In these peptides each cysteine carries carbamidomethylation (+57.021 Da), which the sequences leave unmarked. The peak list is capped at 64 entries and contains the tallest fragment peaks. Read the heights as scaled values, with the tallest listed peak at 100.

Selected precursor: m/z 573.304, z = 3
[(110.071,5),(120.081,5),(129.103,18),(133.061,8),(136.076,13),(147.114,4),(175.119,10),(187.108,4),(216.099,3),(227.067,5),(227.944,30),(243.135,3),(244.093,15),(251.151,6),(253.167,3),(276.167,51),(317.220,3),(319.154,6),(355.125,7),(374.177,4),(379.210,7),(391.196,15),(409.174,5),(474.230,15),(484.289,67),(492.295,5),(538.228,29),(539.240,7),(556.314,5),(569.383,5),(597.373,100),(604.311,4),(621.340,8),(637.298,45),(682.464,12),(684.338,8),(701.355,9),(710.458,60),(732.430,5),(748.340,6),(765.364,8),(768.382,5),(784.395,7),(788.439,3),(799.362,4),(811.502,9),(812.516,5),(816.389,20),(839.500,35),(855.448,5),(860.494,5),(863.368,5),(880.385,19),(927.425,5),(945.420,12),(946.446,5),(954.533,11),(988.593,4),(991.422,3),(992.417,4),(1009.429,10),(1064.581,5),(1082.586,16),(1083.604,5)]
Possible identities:
  IRVDILENQVM(ox)DTR (confidence 0.99)
PTMs: oxidation on M11 | Matched intensity: 62% | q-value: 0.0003 | Source protein: Glutathione S-transferase (LOC101705794, A0AAX6PK27) | Position in protein: 97-110 | Order taken from the database: I1-D4
Peaks accounted for: 175.119 y1, 276.167 y2, 391.196 y3, 538.228 y4, 637.298 y5, 319.154 y5^2+, 765.364 y6, 484.289 b4, 597.373 b5, 710.458 b6, 839.500 b7, 474.230 y4-64, 701.355 y6-64, 374.177 y6-18^2+, 991.422 y8-17, 253.167 b2-17, 1064.581 b9-17, 682.464 a6, 811.502 a7, 216.099 EN-28 internal, 243.135 LE internal, 244.093 EN internal, 992.417 y8-17 iso1

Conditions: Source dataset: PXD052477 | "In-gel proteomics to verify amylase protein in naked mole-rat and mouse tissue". The study's record names Mus musculus and Heterocephalus glaber. The sample was digested using trypsin. The fragmentation method was HCD, and the measurements were made on Orbitrap Exploris 480.